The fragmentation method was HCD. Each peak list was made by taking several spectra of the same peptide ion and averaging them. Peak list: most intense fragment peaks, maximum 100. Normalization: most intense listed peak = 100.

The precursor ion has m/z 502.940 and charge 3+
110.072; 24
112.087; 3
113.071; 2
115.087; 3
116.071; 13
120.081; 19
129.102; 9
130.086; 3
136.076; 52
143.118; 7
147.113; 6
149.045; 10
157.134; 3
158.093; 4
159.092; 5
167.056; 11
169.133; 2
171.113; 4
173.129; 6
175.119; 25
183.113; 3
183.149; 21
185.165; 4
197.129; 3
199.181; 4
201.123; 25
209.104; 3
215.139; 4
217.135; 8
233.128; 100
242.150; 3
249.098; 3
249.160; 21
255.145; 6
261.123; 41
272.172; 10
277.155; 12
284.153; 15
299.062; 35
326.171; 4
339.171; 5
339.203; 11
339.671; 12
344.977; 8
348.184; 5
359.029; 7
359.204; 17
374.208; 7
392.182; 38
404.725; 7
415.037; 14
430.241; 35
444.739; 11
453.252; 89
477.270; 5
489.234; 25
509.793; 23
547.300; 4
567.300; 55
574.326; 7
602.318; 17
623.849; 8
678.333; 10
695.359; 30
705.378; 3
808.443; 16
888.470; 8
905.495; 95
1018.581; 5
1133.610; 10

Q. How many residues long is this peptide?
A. The peptide has 13 residues.

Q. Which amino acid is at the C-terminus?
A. R, arginine.

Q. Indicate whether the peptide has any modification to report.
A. The answer is no.

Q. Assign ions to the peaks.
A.
ion	m/z
a2	233.13
y8	905.50
y8^2+	453.25
y5	567.30
immonium Y	136.08
b2	261.12
int. YLD	392.18
y4	430.24
y6	695.36
b4	489.23
y1	175.12
immonium H	110.07
y9^2+	509.79
int. YL-28	249.16
y3	359.20
b5	602.32
y7	808.44
y5^2+	284.15
int. YL	277.16
y6-17^2+	339.67
y8-17^2+	444.74
int. PLQ	339.20
y10	1133.61
y6-17	678.33
y2	272.17
y8-17	888.47
y11^2+	623.85
a5	574.33
y7^2+	404.73
b3	374.21
y2-17	255.15
y9	1018.58
y6^2+	348.18
int. PLQHA	547.30
int. DIP	326.17
y1-17	158.09
int. HA	209.10
y12^2+	705.38
int. LQ	242.15
immonium R-17	112.09

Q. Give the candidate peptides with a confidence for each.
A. PYLDIPLQHASPR
Match probability: 0.99
Lower-ranked matches: none